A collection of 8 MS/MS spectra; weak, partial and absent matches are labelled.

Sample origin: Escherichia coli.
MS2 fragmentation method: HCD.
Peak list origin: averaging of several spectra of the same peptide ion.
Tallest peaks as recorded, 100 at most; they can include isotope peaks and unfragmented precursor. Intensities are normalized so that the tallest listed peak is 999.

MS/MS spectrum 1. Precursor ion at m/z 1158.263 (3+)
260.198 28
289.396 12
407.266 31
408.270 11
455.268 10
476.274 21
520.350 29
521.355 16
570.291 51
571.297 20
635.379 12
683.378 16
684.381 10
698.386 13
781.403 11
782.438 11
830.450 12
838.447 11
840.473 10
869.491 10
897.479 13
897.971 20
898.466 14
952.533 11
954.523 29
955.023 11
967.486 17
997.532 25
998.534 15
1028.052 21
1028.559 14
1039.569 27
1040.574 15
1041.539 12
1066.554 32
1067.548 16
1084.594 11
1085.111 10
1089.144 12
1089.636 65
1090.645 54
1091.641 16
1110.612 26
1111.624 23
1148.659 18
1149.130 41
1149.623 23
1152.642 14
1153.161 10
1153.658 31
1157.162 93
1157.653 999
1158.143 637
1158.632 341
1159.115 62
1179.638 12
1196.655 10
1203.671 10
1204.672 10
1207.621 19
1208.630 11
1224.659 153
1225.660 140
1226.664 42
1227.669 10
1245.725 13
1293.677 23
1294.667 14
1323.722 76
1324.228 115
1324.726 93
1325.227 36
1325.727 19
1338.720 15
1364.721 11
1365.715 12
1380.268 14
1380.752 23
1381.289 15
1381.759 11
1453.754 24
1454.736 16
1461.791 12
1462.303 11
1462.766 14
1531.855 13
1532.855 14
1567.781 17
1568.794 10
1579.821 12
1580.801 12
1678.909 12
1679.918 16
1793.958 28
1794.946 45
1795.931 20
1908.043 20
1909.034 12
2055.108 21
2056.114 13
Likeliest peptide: TLPLN[+0.9840]EALQWHFELTVNTANIVENYATLTR, probability 0.50; or TLPLNEALQWHFELTVN[+0.9840]TANIVENYATLTR, probability 0.35
The site of the modification is ambiguous.
Fragment assignments for the leading candidate: b15 at 1794.946 | y9 at 1066.554 | b4-H2O at 407.266 | y11 at 1293.677 | b15^2+ at 897.971 | b15 iso1 at 1795.931 | y8 at 967.486 | y15 iso1 at 1679.918 | y9 iso1 at 1067.548 | b15^2+ iso1 at 898.466 | y11 iso1 at 1294.667 | y15 at 1678.909 | b13 at 1580.801 | y14 at 1579.821 | y12 iso1 at 1365.715 | y10 at 1179.638 | y12 at 1364.721 | y14-H2O^2+ at 781.403 | y7 at 838.447 | b4-H2O iso1 at 408.270

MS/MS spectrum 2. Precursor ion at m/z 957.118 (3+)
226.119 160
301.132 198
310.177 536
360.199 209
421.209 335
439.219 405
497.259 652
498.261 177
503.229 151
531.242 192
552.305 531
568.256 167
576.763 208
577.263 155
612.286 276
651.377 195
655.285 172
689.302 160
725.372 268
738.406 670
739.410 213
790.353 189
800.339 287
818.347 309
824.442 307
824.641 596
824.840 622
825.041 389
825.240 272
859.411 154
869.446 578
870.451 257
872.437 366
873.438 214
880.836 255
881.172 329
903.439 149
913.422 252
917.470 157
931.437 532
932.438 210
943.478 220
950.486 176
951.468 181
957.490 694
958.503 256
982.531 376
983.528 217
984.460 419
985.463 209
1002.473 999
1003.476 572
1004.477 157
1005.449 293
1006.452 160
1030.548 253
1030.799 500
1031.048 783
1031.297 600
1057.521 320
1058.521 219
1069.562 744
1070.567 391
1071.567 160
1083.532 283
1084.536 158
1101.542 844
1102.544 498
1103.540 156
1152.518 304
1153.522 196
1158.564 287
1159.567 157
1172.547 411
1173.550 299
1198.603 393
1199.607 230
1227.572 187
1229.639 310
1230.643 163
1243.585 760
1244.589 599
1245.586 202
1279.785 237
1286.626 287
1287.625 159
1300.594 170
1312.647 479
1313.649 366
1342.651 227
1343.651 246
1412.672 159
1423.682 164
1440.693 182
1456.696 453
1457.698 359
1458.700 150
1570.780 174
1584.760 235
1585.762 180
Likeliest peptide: TADKDSATSQFFIN[+0.9840]VADNAFLDHGQR, probability 0.99
Fragment assignments: y11 at 1243.585 | y4 at 497.259 | y11 iso1 at 1244.589 | y10 at 1172.547 | y7 at 872.437 | y9 at 1057.521 | b11 at 1152.518 | y10 iso1 at 1173.550 | b10 at 1005.449 | y5 at 612.286 | y6 at 725.372 | y12 iso1 at 1343.651 | y12 at 1342.651 | y8 at 943.478 | y9 iso1 at 1058.521 | y7 iso1 at 873.438 | y3 at 360.199 | b11^2+ at 576.763 | y11 iso2 at 1245.586 | b11 iso1 at 1153.522 | b5 at 531.242 | b8 at 790.353 | y22^2+ at 1227.572 | y4 iso1 at 498.261 | b10 iso1 at 1006.452 | b13 at 1412.672 | b11^2+ iso1 at 577.263 | b10^2+ at 503.229

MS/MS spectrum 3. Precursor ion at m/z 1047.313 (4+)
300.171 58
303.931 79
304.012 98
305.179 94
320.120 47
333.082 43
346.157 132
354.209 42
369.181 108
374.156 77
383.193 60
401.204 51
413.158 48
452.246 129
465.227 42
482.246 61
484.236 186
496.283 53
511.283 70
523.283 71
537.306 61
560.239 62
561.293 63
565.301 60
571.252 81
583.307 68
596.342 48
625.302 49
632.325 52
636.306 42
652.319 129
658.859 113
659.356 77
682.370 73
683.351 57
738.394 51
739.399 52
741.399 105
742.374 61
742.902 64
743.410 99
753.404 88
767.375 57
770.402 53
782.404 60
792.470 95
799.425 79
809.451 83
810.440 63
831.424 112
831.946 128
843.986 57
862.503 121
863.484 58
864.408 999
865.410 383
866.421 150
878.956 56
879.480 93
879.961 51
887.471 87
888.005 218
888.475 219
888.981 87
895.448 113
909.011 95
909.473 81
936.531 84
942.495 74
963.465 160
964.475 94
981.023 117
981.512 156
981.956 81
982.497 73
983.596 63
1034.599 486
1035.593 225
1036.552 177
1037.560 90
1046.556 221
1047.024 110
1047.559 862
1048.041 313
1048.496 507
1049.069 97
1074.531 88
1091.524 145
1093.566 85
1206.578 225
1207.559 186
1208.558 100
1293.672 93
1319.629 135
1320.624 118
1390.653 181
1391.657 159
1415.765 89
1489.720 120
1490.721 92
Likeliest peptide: TAAPVAKPQAVPNAVSIAELVSPITGDVVALDQVPDEAFASK, probability 0.90
Fragment assignments: y8 at 864.408 | b11 at 1034.599 | y8 iso1 at 865.410 | y11 at 1206.578 | b11 iso1 at 1035.593 | internal-PITGD at 484.236 | y13 at 1390.653 | y20^2+ at 1036.552 | y9 at 963.465 | y13 iso1 at 1391.657 | y8 iso2 at 866.421 | y10 at 1091.524 | y12 at 1319.629 | y6 at 652.319 | y4 at 452.246 | y14 at 1489.720 | y12 iso1 at 1320.624 | b14^2+ at 658.859 | b16-NH3^2+ at 743.410 | b22-H2O^2+ at 1049.069 | y3 at 305.179 | y9 iso1 at 964.475 | y14 iso1 at 1490.721 | b15 at 1415.765 | y10-NH3 at 1074.531 | b17-H2O^2+ at 799.425 | b14^2+ iso1 at 659.356 | y5 at 523.283 | b6 at 511.283 | internal-PITGDV at 583.307 | b16-H2O^2+ at 742.902 | y9^2+ at 482.246 | y7 at 767.375 | b18^2+ at 843.986 | internal-SIAE at 401.204 | internal-PDEA at 413.158 | internal-KPQ at 354.209

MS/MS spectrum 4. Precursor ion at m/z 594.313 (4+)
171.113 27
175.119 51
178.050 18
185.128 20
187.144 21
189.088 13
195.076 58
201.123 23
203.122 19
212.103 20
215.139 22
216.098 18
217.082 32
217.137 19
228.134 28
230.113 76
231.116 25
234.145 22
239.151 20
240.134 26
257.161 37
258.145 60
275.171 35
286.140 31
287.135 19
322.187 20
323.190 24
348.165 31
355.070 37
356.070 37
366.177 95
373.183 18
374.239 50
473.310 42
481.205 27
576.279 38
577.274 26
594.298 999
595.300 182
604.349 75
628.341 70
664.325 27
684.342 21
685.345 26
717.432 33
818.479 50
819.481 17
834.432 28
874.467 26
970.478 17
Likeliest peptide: TQGVELEIRKDDGN[+0.9840]TIMVVQK, probability 0.90
Fragment assignments: b2 at 230.113 | y5 at 604.349 | y2-NH3 at 258.145 | y3 at 374.239 | y7 at 818.479 | y4 at 473.310 | y2-H2O at 257.161 | y2 at 275.171 | y6 at 717.432 | internal-GVE at 286.140 | b2 iso1 at 231.116 | b12-NH3^2+ at 684.342 | b2-H2O at 212.103 | b3 at 287.135 | y7 iso1 at 819.481

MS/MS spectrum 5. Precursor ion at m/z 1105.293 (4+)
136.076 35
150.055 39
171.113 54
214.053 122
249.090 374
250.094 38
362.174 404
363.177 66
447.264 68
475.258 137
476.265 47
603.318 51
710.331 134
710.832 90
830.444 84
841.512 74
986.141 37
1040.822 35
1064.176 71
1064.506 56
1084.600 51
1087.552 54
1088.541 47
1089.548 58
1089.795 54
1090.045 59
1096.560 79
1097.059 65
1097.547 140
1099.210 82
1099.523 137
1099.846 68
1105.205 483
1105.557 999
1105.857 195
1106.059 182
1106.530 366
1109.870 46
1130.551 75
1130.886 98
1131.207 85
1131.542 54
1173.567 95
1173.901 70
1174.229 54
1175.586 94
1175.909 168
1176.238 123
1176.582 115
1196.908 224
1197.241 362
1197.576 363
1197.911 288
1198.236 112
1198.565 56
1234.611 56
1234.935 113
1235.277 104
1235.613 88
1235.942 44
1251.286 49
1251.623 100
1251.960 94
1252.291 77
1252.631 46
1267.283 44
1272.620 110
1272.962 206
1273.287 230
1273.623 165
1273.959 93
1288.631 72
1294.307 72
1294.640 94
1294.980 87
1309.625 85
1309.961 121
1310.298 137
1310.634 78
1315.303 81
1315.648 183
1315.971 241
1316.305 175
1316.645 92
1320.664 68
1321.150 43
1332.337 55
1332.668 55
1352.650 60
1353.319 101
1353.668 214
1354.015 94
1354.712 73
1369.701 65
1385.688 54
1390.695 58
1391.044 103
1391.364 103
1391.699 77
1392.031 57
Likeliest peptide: TM[+15.9949]LLQNIAQSIAYNHPDC[+57.0215]VLM[+15.9949]VLLIDERPEEVTEM[+15.9949]QR, probability 0.90
Fragment assignments: b3 at 362.174 | b2 at 249.090 | y30^3+ iso2 at 1197.576 | y30^3+ iso1 at 1197.241 | y30^3+ iso3 at 1197.911 | y33^3+ iso2 at 1315.971 | y32^3+ iso2 at 1273.287 | y30^3+ at 1196.908 | y32^3+ iso1 at 1272.962 | y33^3+ iso1 at 1315.648 | y33^3+ iso3 at 1316.305 | y32^3+ iso3 at 1273.623 | b4 at 475.258 | y11^2+ at 710.331 | y31^3+ iso1 at 1234.935 | y32^3+ at 1272.620 | y31^3+ iso2 at 1235.277 | y35^3+ iso1 at 1391.044 | y35^3+ iso2 at 1391.364 | y28^3+ iso1 at 1130.886 | y11^2+ iso1 at 710.832 | y31^3+ iso3 at 1235.613 | y28^3+ iso2 at 1131.207 | b7 at 830.444 | y33^3+ at 1315.303 | y35^3+ iso3 at 1391.699 | y28^3+ at 1130.551 | b23-H2O^2+ at 1320.664 | a4 at 447.264 | b3 iso1 at 363.177 | y22^2+ at 1352.650 | y35^3+ at 1390.695 | y31^3+ at 1234.611 | y28^3+ iso3 at 1131.542 | b5 at 603.318 | b4 iso1 at 476.265 | b23-H2O^2+ iso1 at 1321.150 | b2 iso1 at 250.094 | imm. Y at 136.076

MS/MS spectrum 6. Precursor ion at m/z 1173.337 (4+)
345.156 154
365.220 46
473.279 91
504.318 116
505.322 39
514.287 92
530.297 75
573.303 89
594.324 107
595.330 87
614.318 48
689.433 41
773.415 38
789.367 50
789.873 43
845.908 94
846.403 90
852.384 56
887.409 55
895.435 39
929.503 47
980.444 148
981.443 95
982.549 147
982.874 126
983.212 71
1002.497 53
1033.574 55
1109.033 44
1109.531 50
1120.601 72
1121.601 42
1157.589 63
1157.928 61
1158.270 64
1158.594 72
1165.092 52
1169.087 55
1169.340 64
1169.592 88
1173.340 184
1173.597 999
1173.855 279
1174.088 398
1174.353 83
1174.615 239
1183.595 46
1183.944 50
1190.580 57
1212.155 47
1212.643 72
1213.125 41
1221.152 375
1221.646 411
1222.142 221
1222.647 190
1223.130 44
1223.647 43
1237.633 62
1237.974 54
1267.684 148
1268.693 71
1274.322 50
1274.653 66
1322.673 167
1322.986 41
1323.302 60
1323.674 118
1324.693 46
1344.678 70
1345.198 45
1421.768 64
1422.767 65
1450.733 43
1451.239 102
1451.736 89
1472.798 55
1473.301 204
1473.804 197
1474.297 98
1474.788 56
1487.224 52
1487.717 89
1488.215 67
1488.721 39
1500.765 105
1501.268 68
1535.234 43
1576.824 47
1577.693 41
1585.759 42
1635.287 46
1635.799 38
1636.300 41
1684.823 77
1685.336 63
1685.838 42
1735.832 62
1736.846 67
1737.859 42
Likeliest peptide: TAEGGAEHVQPITGDNIVN[+0.9840]VLDDFRQAGYTVVTTSSEQGKPLFK, probability 0.75; or TAEGGAEHVQPITGDNIVNVLDDFRQ[+0.9840]AGYTVVTTSSEQGKPLFK, probability 0.10
The site of the modification is ambiguous.
Fragment assignments for the leading candidate: precursor^4+ at 1173.340 | y12 at 1322.673 | b10 at 980.444 | y12 iso1 at 1323.674 | y4 at 504.318 | y27^2+ at 1500.765 | y26^2+ at 1451.239 | b10 iso1 at 981.443 | b17^2+ at 845.908 | b17^2+ iso1 at 846.403 | y26^2+ iso1 at 1451.736 | precursor-NH3^4+ iso2 at 1169.592 | b32^2+ at 1684.823 | y10 at 1120.601 | y27^2+ iso1 at 1501.268 | y13 iso1 at 1422.767 | y13 at 1421.768 | precursor-NH3^4+ iso1 at 1169.340 | b32^2+ iso1 at 1685.336 | y34^3+ at 1237.633 | b12 at 1190.580 | b9 at 852.384 | precursor-NH3^4+ at 1169.087 | y9 at 1033.574 | y34^3+ iso1 at 1237.974 | b20^2+ at 1002.497 | b16^2+ at 789.367 | y12 iso2 at 1324.693 | b31^2+ at 1635.287 | b16^2+ iso1 at 789.873 | b29^2+ at 1535.234 | b32^2+ iso2 at 1685.838 | b30^2+ at 1585.759 | y10 iso1 at 1121.601 | b31^2+ iso2 at 1636.300 | y6 at 689.433 | b16 at 1577.693 | y4 iso1 at 505.322 | b18^2+ at 895.435 | b31^2+ iso1 at 1635.799

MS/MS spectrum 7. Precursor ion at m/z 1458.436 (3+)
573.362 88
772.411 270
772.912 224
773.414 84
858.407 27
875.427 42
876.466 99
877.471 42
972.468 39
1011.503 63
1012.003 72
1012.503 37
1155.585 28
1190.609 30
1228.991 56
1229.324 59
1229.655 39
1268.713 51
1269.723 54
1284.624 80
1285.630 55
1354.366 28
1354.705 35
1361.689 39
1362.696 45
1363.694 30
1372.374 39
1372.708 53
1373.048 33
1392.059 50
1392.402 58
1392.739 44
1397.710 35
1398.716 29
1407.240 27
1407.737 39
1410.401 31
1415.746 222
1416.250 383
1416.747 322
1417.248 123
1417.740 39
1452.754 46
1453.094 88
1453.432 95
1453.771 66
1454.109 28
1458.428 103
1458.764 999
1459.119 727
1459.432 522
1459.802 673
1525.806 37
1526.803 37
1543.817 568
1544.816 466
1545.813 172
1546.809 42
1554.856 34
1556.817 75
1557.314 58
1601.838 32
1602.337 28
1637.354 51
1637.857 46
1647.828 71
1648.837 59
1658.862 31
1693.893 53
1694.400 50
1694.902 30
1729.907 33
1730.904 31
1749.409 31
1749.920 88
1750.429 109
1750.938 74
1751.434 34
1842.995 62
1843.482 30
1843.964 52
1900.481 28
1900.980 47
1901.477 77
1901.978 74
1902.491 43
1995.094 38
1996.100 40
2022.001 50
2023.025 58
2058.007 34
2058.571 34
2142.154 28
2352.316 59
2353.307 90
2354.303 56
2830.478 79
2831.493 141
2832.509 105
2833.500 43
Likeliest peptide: TVINFDNAIIAAGSRPIQLPFIPHEDPRIWDSTDALELK, probability 0.90
Fragment assignments: b15 at 1543.817 | b15 iso1 at 1544.816 | b26^2+ iso1 at 1416.250 | b26^2+ iso2 at 1416.747 | b15^2+ at 772.411 | b15^2+ iso1 at 772.912 | b26^2+ at 1415.746 | b15 iso2 at 1545.813 | b26 iso1 at 2831.493 | b26^2+ iso3 at 1417.248 | y31^2+ iso1 at 1750.429 | b26 iso2 at 2832.509 | precursor^3+ at 1458.428 | y8 at 876.466 | precursor-NH3^3+ iso2 at 1453.432 | b22 iso1 at 2353.307 | precursor-NH3^3+ iso1 at 1453.094 | y31^2+ at 1749.920 | y5 at 573.362 | b15^2+ iso2 at 773.414 | b26 at 2830.478 | y27-H2O^2+ at 1556.817 | y31^2+ iso2 at 1750.938 | y17^2+ iso1 at 1012.003 | precursor-NH3^3+ iso3 at 1453.771 | y17^2+ at 1011.503 | b22 at 2352.316 | y27-H2O^2+ iso1 at 1557.314 | y17 iso1 at 2023.025 | b22 iso2 at 2354.303 | y17 at 2022.001 | precursor-NH3^3+ at 1452.754 | b26 iso3 at 2833.500 | b15 iso3 at 1546.809 | b8 at 875.427 | y8 iso1 at 877.471 | b19 iso1 at 1996.100 | b26-NH3^2+ iso1 at 1407.737 | b19 at 1995.094 | b15-H2O at 1525.806 | y17^2+ iso2 at 1012.503 | b15-H2O iso1 at 1526.803 | y31^2+ iso3 at 1751.434 | y14 at 1658.862 | b31^2+ at 1749.409 | b11-NH3 at 1155.585 | b26-NH3^2+ at 1407.240 | b8-NH3 at 858.407

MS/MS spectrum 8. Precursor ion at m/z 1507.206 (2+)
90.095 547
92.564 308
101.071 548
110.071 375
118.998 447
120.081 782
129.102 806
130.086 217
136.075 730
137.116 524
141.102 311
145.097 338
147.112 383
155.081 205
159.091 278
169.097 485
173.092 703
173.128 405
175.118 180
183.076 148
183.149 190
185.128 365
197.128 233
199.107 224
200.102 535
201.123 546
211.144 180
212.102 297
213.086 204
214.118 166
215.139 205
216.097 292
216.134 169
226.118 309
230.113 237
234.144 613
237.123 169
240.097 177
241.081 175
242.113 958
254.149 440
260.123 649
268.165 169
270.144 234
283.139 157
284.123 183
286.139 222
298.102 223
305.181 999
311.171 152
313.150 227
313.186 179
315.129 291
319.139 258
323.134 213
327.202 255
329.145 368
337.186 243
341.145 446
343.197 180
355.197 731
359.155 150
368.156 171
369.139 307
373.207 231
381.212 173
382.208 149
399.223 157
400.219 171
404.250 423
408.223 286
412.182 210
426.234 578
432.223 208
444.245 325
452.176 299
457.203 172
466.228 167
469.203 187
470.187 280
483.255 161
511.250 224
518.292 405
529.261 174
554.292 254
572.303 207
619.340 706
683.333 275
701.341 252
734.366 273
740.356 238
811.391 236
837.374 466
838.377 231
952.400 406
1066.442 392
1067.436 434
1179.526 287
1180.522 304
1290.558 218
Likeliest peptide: TASLAQEGATSSAVGFN[+0.9840]IQLNDCDTNVASK, probability 0.75; or TASLAQEGATSSAVGFNIQLN[+0.9840]DCDTNVASK, probability 0.20
The site of the modification is ambiguous.
Fragment assignments for the leading candidate: y3 at 305.181 | b3-H2O at 242.113 | y1-H2O at 129.102 | imm. F at 120.081 | b4-H2O at 355.197 | y6 at 619.340 | b2 at 173.092 | b3 at 260.123 | y2 at 234.144 | b5-H2O at 426.234 | imm. Q at 101.071 | y8 at 837.374 | y10 iso1 at 1067.436 | y4 at 404.250 | y9 at 952.400 | y5 at 518.292 | y10 at 1066.442 | y1 at 147.112 | internal-AQE at 329.145 | a2 at 145.097 | b5 at 444.245 | y11 iso1 at 1180.522 | internal-GAT-H2O at 212.102 | internal-QEG at 315.129 | y11 at 1179.526 | b7-H2O at 683.333 | y7 at 734.366 | b6-H2O at 554.292 | b7 at 701.341 | b8-H2O at 740.356 | internal-GAT at 230.113 | b9-H2O at 811.391 | y8 iso1 at 838.377 | b4 at 373.207 | y12-NH3 at 1290.558 | y1-NH3 at 130.086 | b6 at 572.303 | b2-H2O at 155.081 | internal-ASLA at 343.197 | internal-LAQ at 313.186 | internal-SLAQ at 400.219 | y2-H2O at 216.134 | internal-EGAT at 359.155